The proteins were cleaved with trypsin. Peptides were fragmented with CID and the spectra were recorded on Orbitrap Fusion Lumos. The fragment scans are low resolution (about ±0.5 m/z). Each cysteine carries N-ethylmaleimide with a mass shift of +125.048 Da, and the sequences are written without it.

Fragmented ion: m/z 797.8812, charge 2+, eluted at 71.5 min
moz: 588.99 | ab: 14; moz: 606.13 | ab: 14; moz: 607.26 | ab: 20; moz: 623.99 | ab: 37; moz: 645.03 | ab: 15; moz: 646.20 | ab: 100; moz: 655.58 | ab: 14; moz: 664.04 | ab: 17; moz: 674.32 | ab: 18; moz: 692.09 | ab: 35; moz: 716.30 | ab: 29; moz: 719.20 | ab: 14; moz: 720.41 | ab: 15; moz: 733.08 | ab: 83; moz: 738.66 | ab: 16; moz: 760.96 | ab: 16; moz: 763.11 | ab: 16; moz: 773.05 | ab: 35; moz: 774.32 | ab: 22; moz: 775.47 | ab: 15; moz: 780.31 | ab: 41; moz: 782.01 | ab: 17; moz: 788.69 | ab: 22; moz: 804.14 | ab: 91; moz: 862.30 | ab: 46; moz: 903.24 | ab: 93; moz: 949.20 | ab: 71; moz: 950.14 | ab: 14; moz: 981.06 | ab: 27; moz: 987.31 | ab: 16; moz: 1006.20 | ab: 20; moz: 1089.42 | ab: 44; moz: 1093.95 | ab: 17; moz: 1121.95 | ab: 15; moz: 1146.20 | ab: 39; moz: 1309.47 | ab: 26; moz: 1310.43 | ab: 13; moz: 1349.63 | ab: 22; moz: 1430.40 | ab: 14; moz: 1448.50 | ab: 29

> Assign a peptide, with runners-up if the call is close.
#1 GVEYGWVASGPMDVK | 99%

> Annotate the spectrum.
y5 (588.99), y6 (646.20), a6 (664.04), b6 (692.09), y7 (733.08), precursor-H2O++ (788.69), y8 (804.14), b8 (862.30), y9 (903.24), b9 (949.20), b9 13C (950.14), b10 (1006.20), y10 (1089.42), y11 (1146.20), y12 (1309.47), y12 13C (1310.43), b13 (1349.63), b14-H2O (1430.40), b14 (1448.50)

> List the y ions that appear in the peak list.
y5, y6, y7, y8, y9, y10, y11 and y12.